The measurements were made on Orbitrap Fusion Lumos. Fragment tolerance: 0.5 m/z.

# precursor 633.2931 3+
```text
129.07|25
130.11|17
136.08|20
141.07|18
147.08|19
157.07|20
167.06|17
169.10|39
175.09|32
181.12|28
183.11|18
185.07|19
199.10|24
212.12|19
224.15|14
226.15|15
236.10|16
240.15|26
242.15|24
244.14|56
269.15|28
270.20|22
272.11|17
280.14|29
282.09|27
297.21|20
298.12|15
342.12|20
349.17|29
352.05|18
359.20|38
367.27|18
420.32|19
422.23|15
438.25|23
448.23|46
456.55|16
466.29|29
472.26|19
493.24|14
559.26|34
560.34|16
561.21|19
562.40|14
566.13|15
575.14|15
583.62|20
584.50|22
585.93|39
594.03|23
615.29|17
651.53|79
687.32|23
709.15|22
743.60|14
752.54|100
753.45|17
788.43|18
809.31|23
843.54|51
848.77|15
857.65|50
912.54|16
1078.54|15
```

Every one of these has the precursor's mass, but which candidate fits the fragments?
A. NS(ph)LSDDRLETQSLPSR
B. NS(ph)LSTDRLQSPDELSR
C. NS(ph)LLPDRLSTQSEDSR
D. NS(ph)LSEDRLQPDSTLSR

A

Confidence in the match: probable, 85%
Close rivals: NSLS(ph)DDRLETQSLPSR - unlikely, 15%
Interpreted peaks, taking the likeliest candidate:
| m/z | ion |
|---|---|
| 157.07 | y1-H2O |
| 175.09 | y1 |
| 244.14 | y2-H2O |
| 280.14 | y5 2+ |
| 282.09 | b2 |
| 297.21 | b3-H3PO4 |
| 342.12 | y3-NH3 |
| 359.20 | y3 |
| 472.26 | y4 |
| 559.26 | y5 |
| 560.34 | y5 M+1 |
| 594.03 | y10 2+ |
| 651.53 | y11 2+ |
| 687.32 | y6 |
| 709.15 | y12 2+ |
| 752.54 | y13 2+ |
| 788.43 | y7 |
| 843.54 | y15-H3PO4 2+ |